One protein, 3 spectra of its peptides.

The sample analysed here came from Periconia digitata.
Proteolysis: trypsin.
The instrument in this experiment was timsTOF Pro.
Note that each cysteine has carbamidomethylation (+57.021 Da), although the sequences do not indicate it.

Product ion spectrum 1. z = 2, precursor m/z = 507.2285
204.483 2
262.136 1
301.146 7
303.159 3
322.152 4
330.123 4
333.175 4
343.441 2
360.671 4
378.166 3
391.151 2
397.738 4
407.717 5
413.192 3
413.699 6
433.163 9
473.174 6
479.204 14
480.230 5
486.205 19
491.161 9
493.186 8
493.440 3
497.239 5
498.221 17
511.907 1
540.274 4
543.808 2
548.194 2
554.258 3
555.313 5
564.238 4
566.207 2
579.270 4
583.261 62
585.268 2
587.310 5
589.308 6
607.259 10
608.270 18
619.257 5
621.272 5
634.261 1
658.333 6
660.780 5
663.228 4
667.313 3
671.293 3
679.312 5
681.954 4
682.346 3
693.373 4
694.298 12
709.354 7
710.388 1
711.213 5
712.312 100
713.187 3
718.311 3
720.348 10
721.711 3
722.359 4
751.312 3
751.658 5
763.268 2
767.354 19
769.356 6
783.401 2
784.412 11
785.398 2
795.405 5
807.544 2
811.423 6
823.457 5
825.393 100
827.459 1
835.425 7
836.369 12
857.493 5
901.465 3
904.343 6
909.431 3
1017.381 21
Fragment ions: 262.136 (y2+) | 333.175 (y3+) | 583.261 (y5+) | 712.312 (y6+) | 825.393 (y7+) | 413.192 (y7++) | 479.204 (y4-NH3+) | 694.298 (y6-H2O+) | 498.221 (precursor-H2O++)
Sequence: GMIESYADK
Certainty: 0.98

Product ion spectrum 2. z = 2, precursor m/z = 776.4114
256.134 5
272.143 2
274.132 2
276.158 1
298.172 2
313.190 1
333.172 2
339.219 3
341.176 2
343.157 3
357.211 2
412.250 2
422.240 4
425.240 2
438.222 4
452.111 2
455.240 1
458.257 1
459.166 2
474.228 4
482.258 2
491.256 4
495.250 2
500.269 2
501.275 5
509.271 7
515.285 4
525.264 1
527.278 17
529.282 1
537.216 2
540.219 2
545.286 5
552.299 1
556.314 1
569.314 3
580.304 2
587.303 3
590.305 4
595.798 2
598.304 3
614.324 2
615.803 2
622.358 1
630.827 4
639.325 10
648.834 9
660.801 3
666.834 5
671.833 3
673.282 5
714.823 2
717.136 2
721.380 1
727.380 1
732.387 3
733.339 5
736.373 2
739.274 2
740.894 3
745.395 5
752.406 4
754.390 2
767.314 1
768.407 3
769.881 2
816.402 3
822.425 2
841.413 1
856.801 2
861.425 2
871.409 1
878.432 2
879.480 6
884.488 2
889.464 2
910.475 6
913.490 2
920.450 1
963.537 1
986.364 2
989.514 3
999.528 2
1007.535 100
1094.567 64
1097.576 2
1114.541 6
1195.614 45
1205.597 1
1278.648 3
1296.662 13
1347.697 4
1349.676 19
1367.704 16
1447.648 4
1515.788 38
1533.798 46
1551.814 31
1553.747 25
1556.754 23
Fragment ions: 276.158 (y2+) | 552.299 (y4+) | 639.325 (y5+) | 752.406 (y6+) | 910.475 (y8+) | 1007.535 (y9+) | 1094.567 (y10+) | 1195.614 (y11+) | 598.304 (y11++) | 1296.662 (y12+) | 648.834 (y12++) | 1367.704 (y13+) | 740.894 (y14++) | 357.211 (b4+) | 458.257 (b5+) | 545.286 (b6+) | 913.490 (b10+) | 989.514 (y9-H2O+) | 1278.648 (y12-H2O+) | 1349.676 (y13-H2O+) | 732.387 (y14-NH3++) | 527.278 (b6-H2O+) | 1551.814 (precursor+) | 343.157 (internal SPSA)
Sequence: ALATTSPSALSLYEK
Certainty: 0.99

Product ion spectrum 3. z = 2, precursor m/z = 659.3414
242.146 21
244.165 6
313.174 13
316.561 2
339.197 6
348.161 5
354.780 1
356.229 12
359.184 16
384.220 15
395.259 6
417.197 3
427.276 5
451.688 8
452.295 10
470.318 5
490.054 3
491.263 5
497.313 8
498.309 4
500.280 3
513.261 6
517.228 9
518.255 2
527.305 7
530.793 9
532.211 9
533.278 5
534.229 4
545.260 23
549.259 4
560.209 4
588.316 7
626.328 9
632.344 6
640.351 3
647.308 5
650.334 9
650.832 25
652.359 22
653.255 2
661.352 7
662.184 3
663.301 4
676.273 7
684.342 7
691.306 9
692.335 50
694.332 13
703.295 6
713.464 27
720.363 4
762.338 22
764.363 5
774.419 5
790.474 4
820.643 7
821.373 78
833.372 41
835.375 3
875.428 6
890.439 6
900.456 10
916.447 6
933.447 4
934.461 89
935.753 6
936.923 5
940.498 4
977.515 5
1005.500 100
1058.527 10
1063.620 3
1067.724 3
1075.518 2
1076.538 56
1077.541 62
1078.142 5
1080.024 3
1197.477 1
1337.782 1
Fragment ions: 244.165 (y2+) | 359.184 (y3+) | 545.260 (y4+) | 692.335 (y5+) | 821.373 (y6+) | 934.461 (y7+) | 1005.500 (y8+) | 1076.538 (y9+) | 242.146 (b3+) | 384.220 (b5+) | 497.313 (b6+) | 916.447 (y7-H2O+) | 1058.527 (y9-H2O+) | 356.229 (a5+) | 650.334 (precursor-H2O++) | 650.832 (precursor-NH3++) | 1077.541 (y9+ 13C)
Sequence: AGIAALEFWDPK
Certainty: 0.99

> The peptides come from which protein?
Dipeptidyl peptidase 3 (PDIGIT_LOCUS610, A0A9W4U3P8).

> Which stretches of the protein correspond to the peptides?
ALATTSPSALSLYEK (539-553), AGIAALEFWDPK (958-969), GMIESYADK (1099-1107).

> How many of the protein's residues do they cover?
The covered part amounts to 36 of 1110 residues (3%).